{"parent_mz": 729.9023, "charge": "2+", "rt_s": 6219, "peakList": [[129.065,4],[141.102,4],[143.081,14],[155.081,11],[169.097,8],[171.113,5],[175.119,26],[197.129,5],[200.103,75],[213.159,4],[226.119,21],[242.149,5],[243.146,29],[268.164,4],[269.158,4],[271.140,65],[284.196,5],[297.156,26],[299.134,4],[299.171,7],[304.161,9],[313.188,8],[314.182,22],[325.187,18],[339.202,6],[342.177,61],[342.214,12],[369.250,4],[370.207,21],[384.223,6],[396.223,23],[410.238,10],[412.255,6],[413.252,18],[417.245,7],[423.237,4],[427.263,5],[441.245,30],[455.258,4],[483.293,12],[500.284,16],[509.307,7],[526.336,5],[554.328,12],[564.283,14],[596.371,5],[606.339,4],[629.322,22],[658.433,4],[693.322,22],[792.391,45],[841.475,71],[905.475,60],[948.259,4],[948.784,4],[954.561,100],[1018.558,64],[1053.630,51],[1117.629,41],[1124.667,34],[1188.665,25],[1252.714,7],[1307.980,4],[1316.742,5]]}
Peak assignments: y1 +R = 175.12; y2 +E = 304.16; y3 +L = 417.25; y4 +M[+15.9949] = 564.28; y5 +E = 693.32; y6 +V = 792.39; y7 +L = 905.48; y8 +L = 1018.56; y9 +V = 1117.63; y10 +A = 1188.67; b2 +AA = 143.08; b3 +G = 200.10; b4 +A = 271.14; b5 +A = 342.18; b6 +V = 441.25; b7 +L = 554.33; y4-64 = 500.28; y5-64 = 629.32; y7-64 = 841.48; y8-64 = 954.56; y9-64 = 1053.63; y10-64 = 1124.67; b6-18 = 423.24; a4 = 243.15; a5 = 314.18; a6 = 413.25; a7 = 526.34; internal AG = 129.07; internal AV = 171.11; internal VL = 213.16; internal AAV = 242.15; internal AVL = 284.20; internal GAAV = 299.17
Candidates:
#1 AAGAAVLLVEM[+15.9949]LER: 0.99
Modifications: oxidation on M11
Mass error: -0.8 ppm
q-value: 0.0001
Organism: Homo sapiens
Measured neutral mass: 1457.790 Da

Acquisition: The material is from Homo sapiens. Sample details: strain: HEK 293 Jump In T-REx; material: cells; genotype: overexpression of strep-HA-tagged SLC15A3; treatment: doxycycline induction; dose: 1 µg/mL doxycycline; time: 24 h induction; medium: high-glucose DMEM with 10% FBS; extract: StrepTactin affinity purification. Proteolysis was carried out with trypsin. Spectra from Q Exactive, fragmentation method HCD.